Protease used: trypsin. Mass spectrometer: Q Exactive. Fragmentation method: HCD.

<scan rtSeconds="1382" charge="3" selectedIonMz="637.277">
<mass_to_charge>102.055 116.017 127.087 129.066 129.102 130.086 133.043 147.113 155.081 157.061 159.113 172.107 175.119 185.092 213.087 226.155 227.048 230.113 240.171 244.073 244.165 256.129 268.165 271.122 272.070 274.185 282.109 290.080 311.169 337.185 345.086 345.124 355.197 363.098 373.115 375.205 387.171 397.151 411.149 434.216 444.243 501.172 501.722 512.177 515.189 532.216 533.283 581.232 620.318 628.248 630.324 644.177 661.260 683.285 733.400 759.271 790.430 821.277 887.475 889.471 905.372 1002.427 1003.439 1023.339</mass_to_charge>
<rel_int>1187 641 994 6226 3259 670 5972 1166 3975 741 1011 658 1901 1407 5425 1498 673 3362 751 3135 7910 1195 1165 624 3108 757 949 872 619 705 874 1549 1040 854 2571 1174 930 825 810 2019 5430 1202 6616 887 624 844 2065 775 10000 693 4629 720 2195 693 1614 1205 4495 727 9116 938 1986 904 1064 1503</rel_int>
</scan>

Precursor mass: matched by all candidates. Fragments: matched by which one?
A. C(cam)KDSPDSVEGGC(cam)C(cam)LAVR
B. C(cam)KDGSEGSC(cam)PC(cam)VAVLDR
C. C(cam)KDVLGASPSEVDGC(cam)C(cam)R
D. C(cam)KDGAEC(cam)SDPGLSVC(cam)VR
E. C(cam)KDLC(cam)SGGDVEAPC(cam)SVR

Answer: D
Compare the matched b and y ions: 2 for A, 1 for B, 1 for C, 14 for D and 2 for E.

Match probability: 0.99
Peak identities: 175.119: y1, 274.185: y2, 434.216: y3, 533.283: y4, 620.318: y5, 733.400: y6, 790.430: y7, 887.475: y8, 444.243: y8^2, 532.216: b5, 661.260: b6, 411.149: b7^2, 1023.339: b9, 512.177: b9^2, 271.122: b2-H2O, 515.189: b5-NH3, 133.043: a1, 268.165: internal PGL, 345.086: internal C(cam)SD-H2O, 355.197: internal PGLS, 363.098: internal C(cam)SD, 102.055: E immonium